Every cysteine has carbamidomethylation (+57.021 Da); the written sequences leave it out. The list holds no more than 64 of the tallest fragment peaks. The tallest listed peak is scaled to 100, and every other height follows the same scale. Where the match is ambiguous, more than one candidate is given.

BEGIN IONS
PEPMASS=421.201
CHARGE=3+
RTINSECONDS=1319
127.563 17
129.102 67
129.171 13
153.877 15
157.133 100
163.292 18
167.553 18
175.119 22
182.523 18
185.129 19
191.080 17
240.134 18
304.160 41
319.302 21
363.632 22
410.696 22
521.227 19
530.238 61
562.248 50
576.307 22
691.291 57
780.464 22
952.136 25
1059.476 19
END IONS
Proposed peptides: {"ALEEKEEEER": "99%"}
Explained intensity: 48% | Backbone bonds with an ion: 5 of 9 | Protein match: Rod cGMP-specific 3',5'-cyclic phosphodiesterase subunit beta (PDE6B, P35913) | Location: 820-829 | Precursor neutral mass: 1260.581 Da
Labelled peaks: 157.133 a2, 175.119 y1, 185.129 b2, 304.160 y2, 530.238 y8-H2O²⁺, 562.248 y4, 691.291 y5

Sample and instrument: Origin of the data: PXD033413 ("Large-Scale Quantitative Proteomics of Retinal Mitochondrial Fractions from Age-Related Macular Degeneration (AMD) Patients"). Sample species: Homo sapiens. Recorded for this sample: material: retinal pigment epithelium, organelle-enriched fraction; clinical group: early AMD (Minnesota Grading System stage 2). Protease used: trypsin. MS used: Orbitrap Fusion Lumos.